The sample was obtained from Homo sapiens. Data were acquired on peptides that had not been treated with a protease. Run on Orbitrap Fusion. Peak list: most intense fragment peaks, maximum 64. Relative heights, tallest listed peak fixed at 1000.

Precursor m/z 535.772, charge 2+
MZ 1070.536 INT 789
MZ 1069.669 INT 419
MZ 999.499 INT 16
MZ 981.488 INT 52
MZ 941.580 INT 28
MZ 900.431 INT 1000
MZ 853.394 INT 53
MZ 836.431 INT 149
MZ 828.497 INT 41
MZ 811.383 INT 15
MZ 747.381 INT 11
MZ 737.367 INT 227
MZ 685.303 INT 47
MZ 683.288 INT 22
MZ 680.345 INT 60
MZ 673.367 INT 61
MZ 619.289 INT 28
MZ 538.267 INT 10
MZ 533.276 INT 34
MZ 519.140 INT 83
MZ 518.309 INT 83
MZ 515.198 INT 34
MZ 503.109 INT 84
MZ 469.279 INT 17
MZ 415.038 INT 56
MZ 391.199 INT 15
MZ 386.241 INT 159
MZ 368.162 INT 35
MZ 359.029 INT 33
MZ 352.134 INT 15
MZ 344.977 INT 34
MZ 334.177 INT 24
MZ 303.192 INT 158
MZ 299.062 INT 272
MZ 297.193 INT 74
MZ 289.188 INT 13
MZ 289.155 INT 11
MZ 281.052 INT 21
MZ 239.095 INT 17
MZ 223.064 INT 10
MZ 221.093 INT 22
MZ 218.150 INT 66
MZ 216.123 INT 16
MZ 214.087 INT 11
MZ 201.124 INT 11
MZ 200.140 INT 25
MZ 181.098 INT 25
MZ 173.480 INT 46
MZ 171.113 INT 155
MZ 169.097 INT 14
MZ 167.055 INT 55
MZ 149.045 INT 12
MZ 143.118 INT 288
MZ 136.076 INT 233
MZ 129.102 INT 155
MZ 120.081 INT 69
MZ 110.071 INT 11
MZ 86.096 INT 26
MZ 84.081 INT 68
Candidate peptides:
#1 AVYGFM[Oxidation]PAKA (99%)
Calculated mass: 1069.5267 Da; Explained intensity: 68%; Backbone bonds with an ion: 9 of 9; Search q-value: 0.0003; Species: Homo sapiens; Residues whose order the peaks leave open: none
Labelled peaks: 218.150 y_2 | 289.188 y_3 | 386.241 y_4 | 533.276 y_5 | 680.345 y_6 | 737.367 y_7 | 900.431 y_8 | 999.499 y_9 | 171.113 b_2 | 334.177 b_3 | 391.199 b_4 | 538.267 b_5 | 685.303 b_6 | 853.394 b_8 | 981.488 b_9 | 200.140 y_2-18 | 201.124 y_2-17 | 469.279 y_5-64 | 673.367 y_7-64 | 836.431 y_8-64 | 143.118 a_2 | 1070.536 p | 169.097 internal PA | 221.093 internal YG | 297.193 internal PAK | 352.134 internal GFM[Oxidation] | 368.162 internal YGF | 515.198 internal YGFM[Oxidation] | 84.081 immonium K-17 | 120.081 immonium F | 136.076 immonium Y